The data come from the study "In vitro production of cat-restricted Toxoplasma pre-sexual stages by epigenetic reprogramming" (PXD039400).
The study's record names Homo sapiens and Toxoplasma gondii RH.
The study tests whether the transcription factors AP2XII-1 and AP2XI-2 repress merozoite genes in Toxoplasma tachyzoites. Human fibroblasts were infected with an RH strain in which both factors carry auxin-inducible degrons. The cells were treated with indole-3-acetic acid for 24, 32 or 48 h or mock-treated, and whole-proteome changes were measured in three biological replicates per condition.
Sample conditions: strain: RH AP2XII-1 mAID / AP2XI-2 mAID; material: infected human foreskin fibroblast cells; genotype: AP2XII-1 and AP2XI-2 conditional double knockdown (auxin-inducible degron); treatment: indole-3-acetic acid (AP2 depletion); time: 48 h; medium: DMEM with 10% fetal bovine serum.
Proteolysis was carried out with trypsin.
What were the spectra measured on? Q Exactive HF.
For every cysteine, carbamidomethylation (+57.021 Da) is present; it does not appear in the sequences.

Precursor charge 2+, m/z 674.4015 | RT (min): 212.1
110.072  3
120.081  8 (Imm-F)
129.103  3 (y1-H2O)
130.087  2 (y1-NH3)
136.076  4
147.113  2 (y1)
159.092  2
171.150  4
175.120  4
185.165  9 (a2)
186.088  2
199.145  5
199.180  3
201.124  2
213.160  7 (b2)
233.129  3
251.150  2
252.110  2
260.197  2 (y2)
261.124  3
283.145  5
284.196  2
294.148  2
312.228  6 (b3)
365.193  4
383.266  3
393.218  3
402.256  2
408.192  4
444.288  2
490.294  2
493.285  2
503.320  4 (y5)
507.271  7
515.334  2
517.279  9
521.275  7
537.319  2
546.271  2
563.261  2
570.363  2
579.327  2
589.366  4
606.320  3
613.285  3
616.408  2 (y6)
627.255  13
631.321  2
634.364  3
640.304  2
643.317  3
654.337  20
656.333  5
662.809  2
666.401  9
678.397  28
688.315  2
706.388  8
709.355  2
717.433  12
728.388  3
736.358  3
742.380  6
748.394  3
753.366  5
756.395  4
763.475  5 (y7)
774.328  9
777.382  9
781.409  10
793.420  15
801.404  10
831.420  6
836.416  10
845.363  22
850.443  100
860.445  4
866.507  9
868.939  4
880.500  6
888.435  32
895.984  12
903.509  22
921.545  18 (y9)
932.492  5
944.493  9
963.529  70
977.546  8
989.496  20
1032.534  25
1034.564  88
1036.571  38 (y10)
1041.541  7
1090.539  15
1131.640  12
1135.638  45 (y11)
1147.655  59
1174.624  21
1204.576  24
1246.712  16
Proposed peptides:
* VLVDGTFLTAALK: good, 90%
Mass error: +5.6 ppm | Matched intensity: 14% | Neutral mass: 1346.788 Da | Residues the ladder does not order: V1-L2, G5-T6, T9-A11
Probable co-eluting peptide: SSM(ox)EILHNTTSFFNAFR/3 at m/z 673.32, with 175.120: y1 | 507.271: y4 | 654.337: y5 | 801.404: y6 | 888.435: y7 | 1090.539: y9 | 1204.576: y10